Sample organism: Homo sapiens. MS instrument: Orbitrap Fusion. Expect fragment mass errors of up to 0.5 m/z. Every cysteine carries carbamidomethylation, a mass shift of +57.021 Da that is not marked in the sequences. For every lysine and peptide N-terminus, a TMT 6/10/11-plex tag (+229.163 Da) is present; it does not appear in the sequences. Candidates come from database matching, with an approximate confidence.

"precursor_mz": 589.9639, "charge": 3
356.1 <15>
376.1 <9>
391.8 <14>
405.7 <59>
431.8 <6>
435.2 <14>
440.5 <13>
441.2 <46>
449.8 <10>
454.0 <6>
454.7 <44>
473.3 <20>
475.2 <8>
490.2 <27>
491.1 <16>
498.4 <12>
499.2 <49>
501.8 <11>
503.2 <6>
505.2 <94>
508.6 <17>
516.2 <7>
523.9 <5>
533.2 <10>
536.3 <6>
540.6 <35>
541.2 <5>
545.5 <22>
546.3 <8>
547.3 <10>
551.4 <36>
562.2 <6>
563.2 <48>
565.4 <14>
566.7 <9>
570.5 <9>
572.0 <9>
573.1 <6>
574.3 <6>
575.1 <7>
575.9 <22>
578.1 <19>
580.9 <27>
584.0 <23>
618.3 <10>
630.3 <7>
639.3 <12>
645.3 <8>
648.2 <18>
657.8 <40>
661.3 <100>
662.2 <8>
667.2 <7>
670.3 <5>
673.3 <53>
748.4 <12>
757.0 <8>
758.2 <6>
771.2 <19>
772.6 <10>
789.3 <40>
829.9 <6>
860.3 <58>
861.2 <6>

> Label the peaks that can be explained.
m/z 356.1: b2-H3PO4
m/z 405.7: b6-H3PO4²⁺
m/z 435.2: y3
m/z 441.2: b7-H3PO4²⁺
m/z 454.0: b2
m/z 454.7: b6²⁺
m/z 490.2: b7²⁺ or y8-H2O²⁺
m/z 499.2: y8²⁺
m/z 503.2: b3-H3PO4
m/z 505.2: b8-H3PO4²⁺
m/z 618.3: b10-H3PO4²⁺
m/z 657.8: y11²⁺
m/z 661.3: y5
m/z 662.2: y5 isotope
m/z 667.2: b10²⁺
m/z 673.3: b5-H3PO4
m/z 748.4: b12-H3PO4²⁺
m/z 771.2: b5
m/z 789.3: y6
m/z 860.3: y7
m/z 861.2: y7 isotope

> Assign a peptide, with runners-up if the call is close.
GS[+79.9663]FGLHAQPEFLR
Confidence: near certain

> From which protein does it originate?
Membrane-associated phosphatidylinositol transfer protein 3 (PITPNM3, Q9BZ71), residues 906 to 918.

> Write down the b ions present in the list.
b2, b5, b6 and b10.

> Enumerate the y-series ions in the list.
y3, y5, y6, y7, y8 and y11.